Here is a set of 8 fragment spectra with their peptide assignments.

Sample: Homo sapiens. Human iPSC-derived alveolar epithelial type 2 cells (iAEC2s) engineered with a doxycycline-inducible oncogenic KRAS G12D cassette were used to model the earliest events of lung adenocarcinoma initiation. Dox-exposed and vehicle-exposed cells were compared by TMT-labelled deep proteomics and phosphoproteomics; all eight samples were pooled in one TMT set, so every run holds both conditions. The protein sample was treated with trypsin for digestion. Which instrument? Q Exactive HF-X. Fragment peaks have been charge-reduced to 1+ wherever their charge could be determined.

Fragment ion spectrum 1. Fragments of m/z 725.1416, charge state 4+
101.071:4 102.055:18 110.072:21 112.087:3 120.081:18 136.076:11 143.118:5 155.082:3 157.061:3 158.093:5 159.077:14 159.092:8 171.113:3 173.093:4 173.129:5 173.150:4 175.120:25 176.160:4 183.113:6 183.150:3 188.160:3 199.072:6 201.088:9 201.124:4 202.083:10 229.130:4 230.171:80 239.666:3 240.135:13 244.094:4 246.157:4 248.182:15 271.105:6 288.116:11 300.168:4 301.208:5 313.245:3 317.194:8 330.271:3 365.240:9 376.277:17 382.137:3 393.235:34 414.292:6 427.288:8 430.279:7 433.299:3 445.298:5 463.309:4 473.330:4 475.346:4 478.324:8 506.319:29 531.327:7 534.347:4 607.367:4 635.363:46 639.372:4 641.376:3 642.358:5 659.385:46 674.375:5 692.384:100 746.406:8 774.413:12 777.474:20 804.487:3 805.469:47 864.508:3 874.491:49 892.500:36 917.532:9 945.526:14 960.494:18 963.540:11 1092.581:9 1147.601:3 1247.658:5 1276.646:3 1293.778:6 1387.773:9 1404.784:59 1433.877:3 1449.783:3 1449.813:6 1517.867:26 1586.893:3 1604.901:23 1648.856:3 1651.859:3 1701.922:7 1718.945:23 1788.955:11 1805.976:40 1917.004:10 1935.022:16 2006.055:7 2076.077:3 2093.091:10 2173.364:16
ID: [TMT6plex]-YIEGLSAESNSISK[TMT6plex]WDQTLAAR
Match confidence: 99%
Mods: a TMT 6/10/11-plex tag on the N-terminus and a TMT 6/10/11-plex tag on K14
Formula: C122[13C]8H207N31[15N]2O41
Intensity explained: 81%
Identified fragments:
| m/z | ion |
|---|---|
| 101.071 | imm Q |
| 102.055 | imm E |
| 112.087 | imm R-NH3 |
| 136.076 | imm Y |
| 143.118 | int(GL-CO) |
| 158.093 | y1-NH3 |
| 159.077 | int(SA) |
| 159.092 | imm W |
| 171.113 | int(GL) |
| 173.093 | int(AE-CO) |
| 173.129 | int(LS-CO) |
| 175.120 | y1 |
| 183.113 | int(LS-H2O) |
| 201.088 | int(AE) |
| 201.124 | int(LS) |
| 202.083 | int(SN) |
| 229.130 | y2-NH3 |
| 230.171 | tag ion |
| 244.094 | int(DQ) |
| 246.157 | y2 |
| 300.168 | y3-NH3 |
| 317.194 | y3 |
| 365.240 | a1 |
| 393.235 | b1 |
| 427.288 | int(SK[TMT6plex]-H2O) |
| 430.279 | y4 |
| 445.298 | int(SK[TMT6plex]) |
| 478.324 | a2 |
| 506.319 | b2 |
| 531.327 | y5 |
| 607.367 | a3 |
| 635.363 | b3 |
| 641.376 | y6-H2O |
| 642.358 | y6-NH3 |
| 659.385 | y6 |
| 674.375 | b4-H2O |
| 692.384 | b4 |
| 746.406 | int(SK[TMT6plex]WD) |
| 774.413 | y7 |
| 777.474 | a5 |
| 805.469 | b5 |
| 864.508 | a6 |
| 874.491 | b6-H2O |
| 892.500 | b6 |
| 945.526 | b7-H2O |
| 960.494 | y8 |
| 963.540 | b7 |
| 1092.581 | b8 |
| 1404.784 | y10 |
| 1517.867 | y11 |
| 1586.893 | y12-H2O |
| 1604.901 | y12 |
| 1701.922 | y13-NH3 |
| 1718.945 | y13 |
| 1788.955 | y14-NH3 |
| 1805.976 | y14 |
| 1917.004 | y15-H2O |
| 1935.022 | y15 |
| 2006.055 | y16 |
| 2076.077 | y17-NH3 |
| 2093.091 | y17 |

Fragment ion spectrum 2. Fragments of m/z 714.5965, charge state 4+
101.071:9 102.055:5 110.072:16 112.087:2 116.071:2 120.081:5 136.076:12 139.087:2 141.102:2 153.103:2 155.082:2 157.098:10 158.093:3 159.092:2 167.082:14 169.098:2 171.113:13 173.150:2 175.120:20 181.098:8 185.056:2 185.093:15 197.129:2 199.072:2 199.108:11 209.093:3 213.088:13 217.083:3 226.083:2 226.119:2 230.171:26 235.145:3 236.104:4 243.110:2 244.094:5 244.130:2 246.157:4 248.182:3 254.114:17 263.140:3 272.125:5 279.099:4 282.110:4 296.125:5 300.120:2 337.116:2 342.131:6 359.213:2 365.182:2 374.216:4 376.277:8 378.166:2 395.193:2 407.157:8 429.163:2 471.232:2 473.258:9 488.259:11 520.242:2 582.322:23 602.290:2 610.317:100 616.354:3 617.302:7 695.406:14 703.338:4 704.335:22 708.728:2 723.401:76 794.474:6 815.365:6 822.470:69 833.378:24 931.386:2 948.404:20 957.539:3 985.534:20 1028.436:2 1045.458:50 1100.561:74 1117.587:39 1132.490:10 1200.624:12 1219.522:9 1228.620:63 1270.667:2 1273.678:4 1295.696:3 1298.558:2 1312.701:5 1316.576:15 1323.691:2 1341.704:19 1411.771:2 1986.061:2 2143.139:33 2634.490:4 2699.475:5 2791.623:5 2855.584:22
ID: [TMT6plex]-EGGHIVYDQLPTPSSPDESENQAR
Match confidence: 99%
Mods: a TMT 6/10/11-plex tag on the N-terminus
Formula: C118[13C]4H188N33[15N]O45
Intensity explained: 83%
Identified fragments:
| m/z | ion |
|---|---|
| 101.071 | imm Q |
| 102.055 | imm E |
| 110.072 | imm H |
| 112.087 | imm R-NH3 |
| 136.076 | imm Y |
| 157.098 | int(PS-CO) |
| 158.093 | y1-NH3 |
| 167.082 | int(PS-H2O) |
| 171.113 | int(PT-CO) |
| 175.120 | y1 |
| 181.098 | int(PT-H2O) |
| 185.093 | int(PS) |
| 199.072 | int(ES-H2O) |
| 199.108 | int(PT) |
| 213.088 | int(PD) |
| 217.083 | int(ES) |
| 230.171 | tag ion |
| 235.145 | int(VY-CO) |
| 243.110 | int(NQ) |
| 244.094 | int(DQ) |
| 246.157 | y2 |
| 254.114 | int(PSS-H2O) |
| 263.140 | int(VY) |
| 272.125 | int(PSS) |
| 279.099 | int(YD) |
| 282.110 | int(SPD-H2O) |
| 300.120 | int(SPD) |
| 342.131 | int(PDE) |
| 359.213 | b1 |
| 374.216 | y3 |
| 378.166 | int(VYD) |
| 407.157 | int(YDQ) |
| 429.163 | int(SPDE) |
| 471.232 | y4-NH3 |
| 473.258 | b3 |
| 488.259 | y4 |
| 520.242 | int(YDQL) |
| 582.322 | a4 |
| 610.317 | b4 |
| 617.302 | y5 |
| 695.406 | a5 |
| 704.335 | y6 |
| 723.401 | b5 |
| 794.474 | a6 |
| 815.365 | y7-H2O |
| 822.470 | b6 |
| 833.378 | y7 |
| 931.386 | y8-NH3 |
| 948.404 | y8 |
| 957.539 | a7 |
| 985.534 | b7 |
| 1028.436 | y9-NH3 |
| 1045.458 | y9 |
| 1100.561 | b8 |
| 1132.490 | y10 |
| 1200.624 | a9 |
| 1219.522 | y11 |
| 1228.620 | b9 |
| 1298.558 | y12-H2O |
| 1316.576 | y12 |
| 1323.691 | b10-H2O |
| 1341.704 | b10 |

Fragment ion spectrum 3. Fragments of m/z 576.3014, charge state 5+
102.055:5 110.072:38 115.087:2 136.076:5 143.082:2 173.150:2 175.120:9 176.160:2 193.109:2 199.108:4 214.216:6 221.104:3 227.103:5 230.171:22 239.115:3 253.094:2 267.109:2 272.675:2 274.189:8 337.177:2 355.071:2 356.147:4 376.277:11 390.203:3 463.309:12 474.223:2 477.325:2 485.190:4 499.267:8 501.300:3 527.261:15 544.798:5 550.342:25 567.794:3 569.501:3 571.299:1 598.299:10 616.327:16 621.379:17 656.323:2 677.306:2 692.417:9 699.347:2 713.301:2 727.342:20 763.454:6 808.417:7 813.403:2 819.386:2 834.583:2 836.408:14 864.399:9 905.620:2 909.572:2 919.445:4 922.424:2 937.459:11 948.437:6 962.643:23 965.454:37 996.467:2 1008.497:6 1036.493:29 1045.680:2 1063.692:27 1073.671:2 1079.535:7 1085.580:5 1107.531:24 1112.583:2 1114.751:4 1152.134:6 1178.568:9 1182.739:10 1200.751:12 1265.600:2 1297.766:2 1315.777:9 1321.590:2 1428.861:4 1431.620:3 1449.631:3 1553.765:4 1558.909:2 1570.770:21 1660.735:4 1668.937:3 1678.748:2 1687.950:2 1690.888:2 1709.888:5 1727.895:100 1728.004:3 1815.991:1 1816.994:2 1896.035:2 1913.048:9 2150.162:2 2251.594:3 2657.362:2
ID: [TMT6plex]-C[Carbamidomethyl]HAEHTPEEEIDHTGAK[TMT6plex]TK[TMT6plex]
Match confidence: 99%
Mods: a TMT 6/10/11-plex tag on the N-terminus, carbamidomethylation on C1, a TMT 6/10/11-plex tag on K17 and a TMT 6/10/11-plex tag on K19
Formula: C114[13C]12H200N31[15N]3O40S
Intensity explained: 43%
Identified fragments:
| m/z | ion |
|---|---|
| 102.055 | imm E |
| 110.072 | imm H |
| 230.171 | tag ion |
| 356.147 | int(PEE) |
| 376.277 | y1 |
| 390.203 | b1 |
| 474.223 | b6-H2O^2 |
| 477.325 | y2 |
| 485.190 | int(PEEE) |
| 499.267 | a2 |
| 527.261 | b2 |
| 598.299 | b3 |
| 699.347 | a4 |
| 713.301 | int(PEEEID) |
| 727.342 | b4 |
| 834.583 | y3 |
| 836.408 | a5 |
| 864.399 | b5 |
| 905.620 | y4 |
| 937.459 | a6 |
| 962.643 | y5 |
| 965.454 | b6 |
| 1045.680 | y6-H2O |
| 1063.692 | y6 |
| 1182.739 | y7-H2O |
| 1200.751 | y7 |
| 1297.766 | y8-H2O |
| 1315.777 | y8 |
| 1428.861 | y9 |
| 1431.620 | b10-H2O |
| 1449.631 | b10 |
| 1668.937 | y11-H2O |
| 1815.991 | y12 |
| 1816.994 | y12 isotope |
| 1913.048 | y13 |

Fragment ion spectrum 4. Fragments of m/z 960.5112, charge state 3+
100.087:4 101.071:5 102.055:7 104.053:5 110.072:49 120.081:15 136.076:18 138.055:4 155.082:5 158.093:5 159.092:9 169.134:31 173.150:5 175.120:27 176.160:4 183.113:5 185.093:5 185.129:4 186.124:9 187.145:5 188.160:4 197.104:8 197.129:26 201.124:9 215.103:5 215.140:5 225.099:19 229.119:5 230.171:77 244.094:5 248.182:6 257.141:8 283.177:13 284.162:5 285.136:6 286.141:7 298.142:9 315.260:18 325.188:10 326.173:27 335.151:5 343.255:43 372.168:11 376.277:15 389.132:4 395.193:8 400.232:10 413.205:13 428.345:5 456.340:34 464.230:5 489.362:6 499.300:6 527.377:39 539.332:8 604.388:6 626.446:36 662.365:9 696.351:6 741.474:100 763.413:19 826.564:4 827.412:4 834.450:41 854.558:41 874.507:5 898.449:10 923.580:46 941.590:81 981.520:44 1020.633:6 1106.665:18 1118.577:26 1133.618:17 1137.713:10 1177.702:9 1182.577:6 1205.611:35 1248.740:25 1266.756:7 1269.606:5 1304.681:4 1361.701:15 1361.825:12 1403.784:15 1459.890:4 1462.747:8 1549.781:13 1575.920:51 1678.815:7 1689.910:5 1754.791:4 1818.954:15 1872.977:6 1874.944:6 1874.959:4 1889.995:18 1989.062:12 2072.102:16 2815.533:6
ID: [TMT6plex]-LIAVDISPVESTGVSHFATYVAAM[Oxidation]R
Match confidence: 99%
Mods: a TMT 6/10/11-plex tag on the N-terminus and oxidation on M24
Formula: C126[13C]4H208N31[15N]O39S
Intensity explained: 75%
Identified fragments:
| m/z | ion |
|---|---|
| 102.055 | imm E |
| 104.053 | imm M |
| 110.072 | imm H |
| 120.081 | imm F |
| 136.076 | imm Y |
| 158.093 | y1-NH3 |
| 169.134 | int(PV-CO) |
| 175.120 | y1 |
| 183.113 | int(IS-H2O) |
| 185.093 | int(SP) |
| 185.129 | int(IA) |
| 197.104 | int(SH-CO) |
| 197.129 | int(PV) |
| 201.124 | int(IS) |
| 215.103 | int(VD) |
| 225.099 | int(SH) |
| 229.119 | int(DI) |
| 230.171 | tag ion |
| 257.141 | int(HF-CO) |
| 284.162 | int(SPV) |
| 285.136 | int(HF) |
| 286.141 | int(AVD) |
| 315.260 | a1 |
| 326.173 | int(PVE) |
| 343.255 | b1 |
| 372.168 | int(SHF) |
| 400.232 | y4-CH4SO |
| 413.205 | int(DISP) |
| 428.345 | a2 |
| 456.340 | b2 |
| 464.230 | y4 |
| 499.300 | y5-CH4SO |
| 527.377 | b3 |
| 626.446 | b4 |
| 662.365 | y6-CH4SO |
| 741.474 | b5 |
| 763.413 | y7-CH4SO |
| 826.564 | a6 |
| 827.412 | y7 |
| 834.450 | y8-CH4SO |
| 854.558 | b6 |
| 898.449 | y8 |
| 923.580 | b7-H2O |
| 941.590 | b7 |
| 981.520 | y9-CH4SO |
| 1020.633 | b8-H2O |
| 1118.577 | y10-CH4SO |
| 1137.713 | b9 |
| 1182.577 | y10 |
| 1205.611 | y11-CH4SO |
| 1248.740 | b10-H2O |
| 1266.756 | b10 |
| 1269.606 | y11 |
| 1304.681 | y12-CH4SO |
| 1361.701 | y13-CH4SO |
| 1462.747 | y14-CH4SO |
| 1549.781 | y15-CH4SO |
| 1678.815 | y16-CH4SO |
| 1874.944 | y18-CH4SO |

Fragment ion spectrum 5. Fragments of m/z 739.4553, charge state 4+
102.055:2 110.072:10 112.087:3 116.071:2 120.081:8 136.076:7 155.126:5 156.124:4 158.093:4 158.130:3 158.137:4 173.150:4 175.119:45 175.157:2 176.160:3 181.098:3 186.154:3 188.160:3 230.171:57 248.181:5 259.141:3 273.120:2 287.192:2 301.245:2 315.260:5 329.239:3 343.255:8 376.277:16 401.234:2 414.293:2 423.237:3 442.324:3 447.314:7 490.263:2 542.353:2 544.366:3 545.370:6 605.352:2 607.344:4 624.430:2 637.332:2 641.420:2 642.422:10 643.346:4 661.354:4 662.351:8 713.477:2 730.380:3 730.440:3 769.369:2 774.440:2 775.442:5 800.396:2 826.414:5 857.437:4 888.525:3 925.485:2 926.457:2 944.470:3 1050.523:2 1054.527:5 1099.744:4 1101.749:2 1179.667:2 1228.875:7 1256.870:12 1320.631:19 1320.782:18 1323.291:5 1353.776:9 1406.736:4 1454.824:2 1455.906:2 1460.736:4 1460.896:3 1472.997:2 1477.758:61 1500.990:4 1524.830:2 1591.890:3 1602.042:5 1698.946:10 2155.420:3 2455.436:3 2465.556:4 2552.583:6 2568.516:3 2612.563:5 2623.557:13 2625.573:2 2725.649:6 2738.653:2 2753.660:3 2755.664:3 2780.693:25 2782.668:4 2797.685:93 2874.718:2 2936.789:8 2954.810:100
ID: [TMT6plex]-LAQK[TMT6plex]K[TMT6plex]PFTPVK[TMT6plex]YFSIDR
Match confidence: 99%
Mods: a TMT 6/10/11-plex tag on the N-terminus, a TMT 6/10/11-plex tag on K4, a TMT 6/10/11-plex tag on K5 and a TMT 6/10/11-plex tag on K11
Formula: C129[13C]16H232N28[15N]4O32
Intensity explained: 43%
Identified fragments:
| m/z | ion |
|---|---|
| 112.087 | imm R-NH3 |
| 120.081 | imm F |
| 136.076 | imm Y |
| 158.093 | y1-NH3 |
| 175.119 | y1 |
| 230.171 | tag ion |
| 273.120 | y2-NH3 |
| 315.260 | a1 |
| 343.255 | b1 |
| 414.293 | b2 |
| 490.263 | y4 |
| 542.353 | b3 |
| 637.332 | y5 |
| 800.396 | y6 |
| 1228.875 | a5 |
| 1256.870 | b5 |
| 1353.776 | y9 |
| 1454.824 | y10 |
| 1472.997 | a7 |
| 1500.990 | b7 |
| 1602.042 | b8 |
| 1698.946 | y12 |
| 2155.420 | b11 |
| 2465.556 | b13 |
| 2552.583 | b14 |
| 2612.563 | y16 |
| 2780.693 | b16 |
| 2954.810 | precursor |

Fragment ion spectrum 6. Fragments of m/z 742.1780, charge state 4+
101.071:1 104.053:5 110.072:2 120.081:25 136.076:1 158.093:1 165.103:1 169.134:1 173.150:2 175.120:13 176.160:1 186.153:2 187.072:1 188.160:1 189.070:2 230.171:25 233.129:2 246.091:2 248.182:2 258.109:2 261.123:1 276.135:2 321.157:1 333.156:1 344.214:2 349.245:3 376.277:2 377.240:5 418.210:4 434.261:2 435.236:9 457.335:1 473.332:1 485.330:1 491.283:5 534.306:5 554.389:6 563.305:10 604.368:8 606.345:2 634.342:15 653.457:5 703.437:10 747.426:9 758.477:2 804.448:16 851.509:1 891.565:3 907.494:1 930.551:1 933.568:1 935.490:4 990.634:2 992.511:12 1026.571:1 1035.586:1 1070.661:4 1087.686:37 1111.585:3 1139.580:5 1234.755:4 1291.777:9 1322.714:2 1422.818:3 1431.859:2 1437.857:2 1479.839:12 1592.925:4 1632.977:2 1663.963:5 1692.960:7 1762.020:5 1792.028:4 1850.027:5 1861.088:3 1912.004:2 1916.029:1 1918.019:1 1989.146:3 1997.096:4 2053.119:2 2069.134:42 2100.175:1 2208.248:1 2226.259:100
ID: [TMT6plex]-NFLVFQGAVESIAMK[TMT6plex]NPK[TMT6plex]ER
Match confidence: 90%
Mods: a TMT 6/10/11-plex tag on the N-terminus, a TMT 6/10/11-plex tag on K15 and a TMT 6/10/11-plex tag on K18
Formula: C126[13C]12H224N31[15N]3O35S
Intensity explained: 19%
Identified fragments:
| m/z | ion |
|---|---|
| 101.071 | imm Q |
| 104.053 | imm M |
| 120.081 | imm F |
| 158.093 | y1-NH3 |
| 175.120 | y1 |
| 230.171 | tag ion |
| 344.214 | b1 |
| 491.283 | b2 |
| 604.368 | b3 |
| 703.437 | b4 |
| 758.477 | y4 |
| 930.551 | y12^2 |
| 1035.586 | b7 |
| 1431.859 | y8 |
| 2208.248 | b16 |

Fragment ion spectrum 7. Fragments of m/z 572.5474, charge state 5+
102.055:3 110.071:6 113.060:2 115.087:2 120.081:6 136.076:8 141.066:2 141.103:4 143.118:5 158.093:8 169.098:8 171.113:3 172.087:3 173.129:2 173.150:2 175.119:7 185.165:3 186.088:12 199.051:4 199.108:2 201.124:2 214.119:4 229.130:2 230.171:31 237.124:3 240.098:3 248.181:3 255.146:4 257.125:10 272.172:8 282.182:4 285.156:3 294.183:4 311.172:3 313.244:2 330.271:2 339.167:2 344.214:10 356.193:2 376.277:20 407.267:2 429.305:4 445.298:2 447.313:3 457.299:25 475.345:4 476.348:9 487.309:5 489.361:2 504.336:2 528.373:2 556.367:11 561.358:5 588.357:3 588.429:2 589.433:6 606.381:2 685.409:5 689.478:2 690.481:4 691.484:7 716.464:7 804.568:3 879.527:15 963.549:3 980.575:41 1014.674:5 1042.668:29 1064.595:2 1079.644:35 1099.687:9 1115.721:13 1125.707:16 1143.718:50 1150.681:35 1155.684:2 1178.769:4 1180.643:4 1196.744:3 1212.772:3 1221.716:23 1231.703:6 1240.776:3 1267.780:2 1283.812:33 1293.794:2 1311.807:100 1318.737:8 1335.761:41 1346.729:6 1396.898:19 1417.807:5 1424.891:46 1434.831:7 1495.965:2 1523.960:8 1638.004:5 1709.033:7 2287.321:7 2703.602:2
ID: [TMT6plex]-NLVEK[TMT6plex]TPALVNAAVTYSK[TMT6plex]PR
Match confidence: 99%
Mods: a TMT 6/10/11-plex tag on the N-terminus, a TMT 6/10/11-plex tag on K5 and a TMT 6/10/11-plex tag on K18
Formula: C121[13C]12H223N30[15N]3O35
Intensity explained: 81%
Identified fragments:
| m/z | ion |
|---|---|
| 102.055 | imm E |
| 136.076 | imm Y |
| 141.103 | int(PA-CO) |
| 143.118 | int(AV-CO) |
| 158.093 | y1-NH3 |
| 169.098 | int(PA) |
| 171.113 | int(AV) |
| 173.129 | int(VT-CO) |
| 175.119 | y1 |
| 186.088 | int(NA) |
| 199.108 | int(TP) |
| 201.124 | int(VT) |
| 214.119 | int(VN) |
| 230.171 | tag ion |
| 255.146 | y2-NH3 |
| 257.125 | int(NAA) |
| 272.172 | y2 |
| 282.182 | int(PAL) |
| 285.156 | int(VNA) |
| 344.214 | b1 |
| 356.193 | int(VNAA) |
| 429.305 | a2 |
| 445.298 | int(SK[TMT6plex]) |
| 457.299 | b2 |
| 487.309 | int(EK[TMT6plex]) |
| 528.373 | a3 |
| 556.367 | b3 |
| 588.357 | int(EK[TMT6plex]T) |
| 685.409 | b4 |
| 716.464 | y4 |
| 879.527 | y5 |
| 963.549 | y6-NH3 |
| 980.575 | y6 |
| 1014.674 | a5 |
| 1042.668 | b5 |
| 1079.644 | y7 |
| 1115.721 | a6 |
| 1125.707 | b6-H2O |
| 1143.718 | b6 |
| 1150.681 | y8 |
| 1212.772 | a7 |
| 1221.716 | y9 |
| 1240.776 | b7 |
| 1283.812 | a8 |
| 1293.794 | b8-H2O |
| 1311.807 | b8 |
| 1318.737 | y10-NH3 |
| 1335.761 | y10 |
| 1396.898 | a9 |
| 1417.807 | y11-NH3 |
| 1424.891 | b9 |
| 1434.831 | y11 |
| 1495.965 | a10 |
| 1523.960 | b10 |
| 1638.004 | b11 |
| 1709.033 | b12 |

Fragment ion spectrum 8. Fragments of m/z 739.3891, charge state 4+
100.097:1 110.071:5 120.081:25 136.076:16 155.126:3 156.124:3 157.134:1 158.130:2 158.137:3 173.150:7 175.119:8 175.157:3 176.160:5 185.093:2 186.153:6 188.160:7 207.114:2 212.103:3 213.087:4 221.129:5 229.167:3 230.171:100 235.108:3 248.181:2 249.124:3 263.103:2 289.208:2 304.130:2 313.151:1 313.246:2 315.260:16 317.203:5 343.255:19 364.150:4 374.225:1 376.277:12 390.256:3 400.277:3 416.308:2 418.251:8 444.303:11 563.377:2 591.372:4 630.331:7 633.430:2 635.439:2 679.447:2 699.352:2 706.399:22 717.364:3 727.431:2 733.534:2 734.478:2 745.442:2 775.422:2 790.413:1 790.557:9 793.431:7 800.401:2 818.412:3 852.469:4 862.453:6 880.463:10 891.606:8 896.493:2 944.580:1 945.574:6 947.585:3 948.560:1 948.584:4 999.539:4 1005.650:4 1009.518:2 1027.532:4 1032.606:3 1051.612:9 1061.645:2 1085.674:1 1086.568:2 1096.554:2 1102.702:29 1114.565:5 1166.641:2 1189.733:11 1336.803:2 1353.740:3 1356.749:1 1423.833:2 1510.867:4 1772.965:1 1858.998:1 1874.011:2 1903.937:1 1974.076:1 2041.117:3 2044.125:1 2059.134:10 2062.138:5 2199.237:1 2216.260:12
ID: [TMT6plex]-STPDSTYSESFK[TMT6plex]DAATEK[TMT6plex]FR
Match confidence: 99%
Mods: a TMT 6/10/11-plex tag on the N-terminus, a TMT 6/10/11-plex tag on K12 and a TMT 6/10/11-plex tag on K18
Formula: C122[13C]12H207N28[15N]3O43
Intensity explained: 35%
Identified fragments:
| m/z | ion |
|---|---|
| 120.081 | imm F |
| 136.076 | imm Y |
| 175.119 | y1 |
| 230.171 | tag ion |
| 289.208 | a1 |
| 317.203 | b1 |
| 390.256 | a2 |
| 418.251 | b2 |
| 630.331 | b4 |
| 679.447 | y3 |
| 699.352 | b5-H2O |
| 717.364 | b5 |
| 790.413 | a6 |
| 800.401 | b6-H2O |
| 818.412 | b6 |
| 1051.612 | y7 |
| 1166.641 | y8 |
| 1903.937 | b13 |
| 1974.076 | y13 |